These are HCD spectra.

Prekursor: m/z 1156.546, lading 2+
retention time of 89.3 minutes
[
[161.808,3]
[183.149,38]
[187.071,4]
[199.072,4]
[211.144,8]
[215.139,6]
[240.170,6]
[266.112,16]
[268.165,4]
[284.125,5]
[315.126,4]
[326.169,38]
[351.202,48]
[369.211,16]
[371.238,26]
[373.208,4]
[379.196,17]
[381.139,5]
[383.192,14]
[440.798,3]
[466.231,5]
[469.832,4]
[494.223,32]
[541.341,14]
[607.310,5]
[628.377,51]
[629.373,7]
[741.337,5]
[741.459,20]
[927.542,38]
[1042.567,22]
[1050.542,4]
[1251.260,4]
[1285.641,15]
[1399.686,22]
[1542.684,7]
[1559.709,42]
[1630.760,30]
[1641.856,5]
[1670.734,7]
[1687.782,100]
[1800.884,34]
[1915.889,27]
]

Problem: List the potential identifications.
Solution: EGPIDLGAC(cam)NQDDWISAVRPV
Confidence: 99%
Competing matches: none close

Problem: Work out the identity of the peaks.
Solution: 183.149: PI-CO internal, 187.071: b2, 211.144: PI internal, 215.139: y2, 266.112: b3-H2O, 268.165: GPI internal, 284.125: b3, 326.169: PID internal, 371.238: y3, 379.196: b4-H2O, 383.192: GPID internal, 494.223: b5-H2O, 541.341: y5, 607.310: b6-H2O, 628.377: y6, 741.459: y7, 927.542: y8, 1042.567: y9, 1285.641: y11, 1399.686: y12, 1542.684: y13-NH3, 1559.709: y13, 1630.760: y14, 1670.734: y15-NH3, 1687.782: y15, 1800.884: y16, 1915.889: y17

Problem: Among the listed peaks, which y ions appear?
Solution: y2, y3, y5, y6, y7, y8, y9, y11, y12, y13, y14, y15, y16 and y17.

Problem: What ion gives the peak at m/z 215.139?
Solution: For m/z 215.139, the assignment is y2: the last 2 residues (PV), charge 1+.

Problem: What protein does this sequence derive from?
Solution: Ubiquitin carboxyl-terminal hydrolase isozyme L5 (UCHL5, Q9Y5K5), residues 183 to 203.

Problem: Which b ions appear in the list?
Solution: b2 and b3.